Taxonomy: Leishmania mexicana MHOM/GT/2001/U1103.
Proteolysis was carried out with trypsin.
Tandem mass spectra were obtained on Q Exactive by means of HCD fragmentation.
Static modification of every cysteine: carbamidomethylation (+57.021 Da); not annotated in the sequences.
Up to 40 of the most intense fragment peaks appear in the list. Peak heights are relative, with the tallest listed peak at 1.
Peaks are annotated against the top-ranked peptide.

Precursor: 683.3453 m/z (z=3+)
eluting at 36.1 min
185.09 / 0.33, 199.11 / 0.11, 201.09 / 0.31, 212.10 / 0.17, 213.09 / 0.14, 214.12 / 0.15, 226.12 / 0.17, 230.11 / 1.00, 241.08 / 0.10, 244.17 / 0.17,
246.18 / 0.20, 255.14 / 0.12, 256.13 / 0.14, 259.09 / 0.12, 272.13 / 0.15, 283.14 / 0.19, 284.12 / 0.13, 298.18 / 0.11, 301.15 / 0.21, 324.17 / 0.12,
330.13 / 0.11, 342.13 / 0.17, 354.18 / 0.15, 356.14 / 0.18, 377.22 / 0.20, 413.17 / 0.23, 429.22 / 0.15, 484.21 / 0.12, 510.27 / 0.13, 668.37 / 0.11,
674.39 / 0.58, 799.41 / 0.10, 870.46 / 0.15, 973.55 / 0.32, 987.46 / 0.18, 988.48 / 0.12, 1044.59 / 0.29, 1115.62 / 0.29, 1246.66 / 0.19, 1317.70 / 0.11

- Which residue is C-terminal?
  Lysine, symbol K.

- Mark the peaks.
  internal PT (199.11), internal AE (201.09), b3-H2O (212.10), internal AAA (214.12), b3 (230.11), internal EE-H2O (241.08), y2 (246.18), internal EE (259.09), internal AAE (272.13), b4-H2O (283.14), internal PTV (298.18), b4 (301.15), internal AEE (330.13), b5-H2O (354.18), y3 (377.22), internal PTVM (429.22), y6 (674.39), y9 (973.55), y10 (1044.59), y11 (1115.62), y12 (1246.66), y13 (1317.70)

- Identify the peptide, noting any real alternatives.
  * SAAAAEETAMAAGNKPTVMVK, 0.99

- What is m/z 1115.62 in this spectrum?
  Ion y11 is the peak at m/z 1115.62: the last 11 residues (AAGNKPTVMVK), charge 1+.

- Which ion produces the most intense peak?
  m/z 230.11 is b3: the first 3 residues (SAA), charge 1+.

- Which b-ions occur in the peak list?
  b3 and b4.